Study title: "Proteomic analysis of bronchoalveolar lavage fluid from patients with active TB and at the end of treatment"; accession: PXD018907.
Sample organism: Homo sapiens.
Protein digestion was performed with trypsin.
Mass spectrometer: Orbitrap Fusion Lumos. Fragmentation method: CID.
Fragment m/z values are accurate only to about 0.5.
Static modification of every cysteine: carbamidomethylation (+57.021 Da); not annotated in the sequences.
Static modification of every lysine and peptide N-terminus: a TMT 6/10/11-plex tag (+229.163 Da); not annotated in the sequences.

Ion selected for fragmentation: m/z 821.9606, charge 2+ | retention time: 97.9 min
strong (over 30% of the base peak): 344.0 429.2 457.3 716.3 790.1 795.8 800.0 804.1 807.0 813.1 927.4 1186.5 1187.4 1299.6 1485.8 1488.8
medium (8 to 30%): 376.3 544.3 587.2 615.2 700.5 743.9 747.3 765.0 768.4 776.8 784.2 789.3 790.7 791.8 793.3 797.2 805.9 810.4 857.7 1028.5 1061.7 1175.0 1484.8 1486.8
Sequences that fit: {"NISATPTFLFFR": "confident, 99%"}
Mods: only the fixed ones
Molecular formula: C76[13C]4H120N17[15N]O19
Theoretical neutral mass: 1641.9082 Da
Precursor mass error: -0.9 ppm
Backbone bonds with an ion: 6 of 11
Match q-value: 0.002
Species: Homo sapiens
Neutral mass: 1641.907 Da
Residues the ladder does not order: P6-F8, L9-R12
Marked peaks: 927.4 [y7+] | 1028.5 [y8+] | 1186.5 [y10+] | 1299.6 [y11+] | 344.0 [b1+] | 457.3 [b2+] | 544.3 [b3+] | 615.2 [b4+] | 716.3 [b5+] | 1061.7 [b8+] | 429.2 [a2+] | 587.2 [a4+] | 813.1 [precursor-H2O++]